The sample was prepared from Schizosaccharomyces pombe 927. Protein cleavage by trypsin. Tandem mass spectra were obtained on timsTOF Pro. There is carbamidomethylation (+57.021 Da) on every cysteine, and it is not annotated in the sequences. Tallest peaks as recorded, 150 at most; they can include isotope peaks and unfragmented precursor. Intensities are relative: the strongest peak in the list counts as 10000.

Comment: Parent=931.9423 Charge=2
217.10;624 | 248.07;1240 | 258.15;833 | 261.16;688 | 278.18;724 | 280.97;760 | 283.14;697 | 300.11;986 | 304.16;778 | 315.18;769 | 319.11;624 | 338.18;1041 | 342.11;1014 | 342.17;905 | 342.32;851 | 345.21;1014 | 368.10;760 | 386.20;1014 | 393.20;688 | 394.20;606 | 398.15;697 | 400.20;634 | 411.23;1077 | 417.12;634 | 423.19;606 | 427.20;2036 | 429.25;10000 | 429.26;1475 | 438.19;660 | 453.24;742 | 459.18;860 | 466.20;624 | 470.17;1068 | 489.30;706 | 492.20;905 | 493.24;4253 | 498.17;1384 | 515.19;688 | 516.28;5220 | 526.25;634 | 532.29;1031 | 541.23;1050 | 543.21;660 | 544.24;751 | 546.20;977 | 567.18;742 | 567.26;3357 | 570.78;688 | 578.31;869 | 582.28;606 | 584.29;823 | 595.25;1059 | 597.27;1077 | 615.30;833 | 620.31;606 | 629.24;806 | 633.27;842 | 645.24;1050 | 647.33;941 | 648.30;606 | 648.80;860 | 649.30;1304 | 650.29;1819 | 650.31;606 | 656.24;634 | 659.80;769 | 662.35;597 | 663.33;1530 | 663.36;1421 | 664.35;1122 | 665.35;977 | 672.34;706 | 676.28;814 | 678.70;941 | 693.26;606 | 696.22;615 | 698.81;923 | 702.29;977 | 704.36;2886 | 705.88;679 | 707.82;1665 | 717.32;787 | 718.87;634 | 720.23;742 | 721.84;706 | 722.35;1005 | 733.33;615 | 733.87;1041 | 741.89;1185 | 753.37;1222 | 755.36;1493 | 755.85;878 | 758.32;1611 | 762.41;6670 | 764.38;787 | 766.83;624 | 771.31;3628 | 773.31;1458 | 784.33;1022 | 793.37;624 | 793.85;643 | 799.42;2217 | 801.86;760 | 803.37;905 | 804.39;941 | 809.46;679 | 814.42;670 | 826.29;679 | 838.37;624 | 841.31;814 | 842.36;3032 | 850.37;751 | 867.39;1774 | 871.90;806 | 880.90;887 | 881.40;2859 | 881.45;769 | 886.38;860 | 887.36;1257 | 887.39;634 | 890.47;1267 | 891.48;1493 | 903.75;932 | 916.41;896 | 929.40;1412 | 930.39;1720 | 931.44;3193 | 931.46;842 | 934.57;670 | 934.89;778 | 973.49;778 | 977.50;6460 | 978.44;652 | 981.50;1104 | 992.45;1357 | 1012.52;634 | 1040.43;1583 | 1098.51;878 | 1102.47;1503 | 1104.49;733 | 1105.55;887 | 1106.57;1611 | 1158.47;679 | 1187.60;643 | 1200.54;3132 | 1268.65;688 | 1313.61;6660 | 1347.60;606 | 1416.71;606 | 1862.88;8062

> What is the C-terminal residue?
Lysine (K)

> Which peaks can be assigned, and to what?
y2-NH3 258.15, b2 261.16, internal PGQ 283.14, a3 393.20, y4-H2O 411.23, y4 429.25, internal CSSY 498.17, y5 516.28, b5 595.25, y6 663.36, y6 13C 664.35, y13 2+ 721.84, b6 758.32, y7 762.41, y14 2+ 801.86, b7 886.38, y8 890.47, y9 977.50, y10 1105.55, b10 1200.54, y11 1268.65, b11 1347.60, precursor 1862.88

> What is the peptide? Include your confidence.
LFCSSYQSQVFSPGQK
Estimated confidence: 99%